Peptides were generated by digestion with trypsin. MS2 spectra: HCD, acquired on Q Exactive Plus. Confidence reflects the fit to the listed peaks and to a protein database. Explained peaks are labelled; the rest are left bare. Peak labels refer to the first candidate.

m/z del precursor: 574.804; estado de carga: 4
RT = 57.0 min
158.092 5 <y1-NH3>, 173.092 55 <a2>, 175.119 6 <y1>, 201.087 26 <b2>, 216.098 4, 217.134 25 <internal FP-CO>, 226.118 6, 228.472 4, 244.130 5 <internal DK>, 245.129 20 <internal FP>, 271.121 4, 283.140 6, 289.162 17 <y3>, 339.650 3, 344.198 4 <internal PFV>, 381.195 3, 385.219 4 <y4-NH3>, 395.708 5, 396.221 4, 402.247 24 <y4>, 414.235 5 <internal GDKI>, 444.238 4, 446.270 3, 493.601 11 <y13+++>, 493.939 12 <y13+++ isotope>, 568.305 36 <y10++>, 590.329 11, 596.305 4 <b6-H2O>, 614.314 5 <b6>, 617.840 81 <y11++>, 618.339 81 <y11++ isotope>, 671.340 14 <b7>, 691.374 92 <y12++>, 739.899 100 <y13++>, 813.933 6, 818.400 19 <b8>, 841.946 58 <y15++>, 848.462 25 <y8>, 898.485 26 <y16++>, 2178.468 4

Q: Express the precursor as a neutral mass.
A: Taking the proton mass 1.00728 off the m/z and then multiplying by 4 gives 2295.187 Da.

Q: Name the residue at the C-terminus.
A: That is arginine (R).

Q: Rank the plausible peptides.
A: AEGDKIGFPFVMRPSYVLGGR
How sure: 99%
Lower-ranked matches: none in contention